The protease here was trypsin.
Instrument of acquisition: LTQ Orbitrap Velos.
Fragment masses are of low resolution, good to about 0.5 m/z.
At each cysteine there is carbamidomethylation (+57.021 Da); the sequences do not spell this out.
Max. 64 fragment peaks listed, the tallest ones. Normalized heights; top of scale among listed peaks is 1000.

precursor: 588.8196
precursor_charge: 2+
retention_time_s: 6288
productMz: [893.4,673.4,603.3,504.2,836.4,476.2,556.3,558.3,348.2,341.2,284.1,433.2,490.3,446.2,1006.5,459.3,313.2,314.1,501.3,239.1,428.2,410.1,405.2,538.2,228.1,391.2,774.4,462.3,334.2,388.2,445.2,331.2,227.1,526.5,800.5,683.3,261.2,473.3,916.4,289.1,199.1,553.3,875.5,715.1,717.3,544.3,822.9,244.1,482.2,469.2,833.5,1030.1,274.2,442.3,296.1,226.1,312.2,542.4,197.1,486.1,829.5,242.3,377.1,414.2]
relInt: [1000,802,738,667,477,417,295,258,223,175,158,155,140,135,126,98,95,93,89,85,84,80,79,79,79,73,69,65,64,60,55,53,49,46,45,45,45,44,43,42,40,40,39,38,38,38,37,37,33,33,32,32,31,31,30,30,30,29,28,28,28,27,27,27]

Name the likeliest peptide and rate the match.
GLLGYVPESNK, 99%

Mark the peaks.
y2 = 261.2 | y3 = 348.2 | y6 = 673.4 | y7 = 836.4 | y8 = 893.4 | y9 = 1006.5 | b3 = 284.1 | b4 = 341.2 | b5 = 504.2 | b6 = 603.3 | b8 = 829.5 | b9 = 916.4 | y2-NH3 = 244.1 | y3-NH3 = 331.2 | y5-H2O = 556.3 | y8-H2O = 875.5 | a4 = 313.2

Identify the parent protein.
2,4-dihydroxyhept-2-ene-1,7-dioic acid aldolase, putative (CGC20_26285, A0A3S7WZB1), residues 133 to 143.

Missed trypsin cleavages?
Missed cleavages: none.

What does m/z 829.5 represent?
The annotation at m/z 829.5 is b8, which stands for the first 8 residues (GLLGYVPE), charge 1+.

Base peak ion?
Ion y8 is the peak at m/z 893.4: the last 8 residues (GYVPESNK), charge 1+.